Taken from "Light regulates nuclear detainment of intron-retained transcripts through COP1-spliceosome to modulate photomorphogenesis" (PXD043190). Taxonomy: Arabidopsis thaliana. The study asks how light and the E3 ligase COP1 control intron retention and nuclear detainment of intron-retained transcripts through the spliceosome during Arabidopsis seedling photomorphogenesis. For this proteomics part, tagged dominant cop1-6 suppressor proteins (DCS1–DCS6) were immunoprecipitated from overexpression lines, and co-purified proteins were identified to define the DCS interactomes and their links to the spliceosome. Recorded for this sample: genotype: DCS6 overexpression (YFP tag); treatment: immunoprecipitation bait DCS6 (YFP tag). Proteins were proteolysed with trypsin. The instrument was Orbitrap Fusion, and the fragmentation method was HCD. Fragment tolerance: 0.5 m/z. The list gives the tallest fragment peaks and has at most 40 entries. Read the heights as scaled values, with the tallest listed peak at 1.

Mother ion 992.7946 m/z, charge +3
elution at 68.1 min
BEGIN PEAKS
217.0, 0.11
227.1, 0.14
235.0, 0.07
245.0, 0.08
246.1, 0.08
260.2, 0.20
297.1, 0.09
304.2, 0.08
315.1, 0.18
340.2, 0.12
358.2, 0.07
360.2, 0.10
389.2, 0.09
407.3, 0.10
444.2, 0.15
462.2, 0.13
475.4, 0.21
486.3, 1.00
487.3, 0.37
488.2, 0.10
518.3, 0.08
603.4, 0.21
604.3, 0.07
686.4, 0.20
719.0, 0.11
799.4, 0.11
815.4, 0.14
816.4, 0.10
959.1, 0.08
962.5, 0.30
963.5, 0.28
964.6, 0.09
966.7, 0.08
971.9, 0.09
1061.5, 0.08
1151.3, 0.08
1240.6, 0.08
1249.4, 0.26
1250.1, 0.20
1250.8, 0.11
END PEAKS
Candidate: SASSM(ox)PVYDKPVYDDEDVFESIPELK, probability 90%
Modifications: oxidation on M5; Calculated monoisotopic mass: 2975.3634 Da; Error: -0.5 ppm; Share of listed intensity explained: 50%; Bonds covered: 10 of 25
Peak assignments: 260.2: y2; 389.2: y3; 486.3: y4; 686.4: y6; 815.4: y7; 962.5: y8; 1061.5: y9; 1151.3: y19 2+; 1249.4: y21 2+; 246.1: b3; 315.1: b4-H2O; 462.2: b5-H2O; 487.3: y4 isotope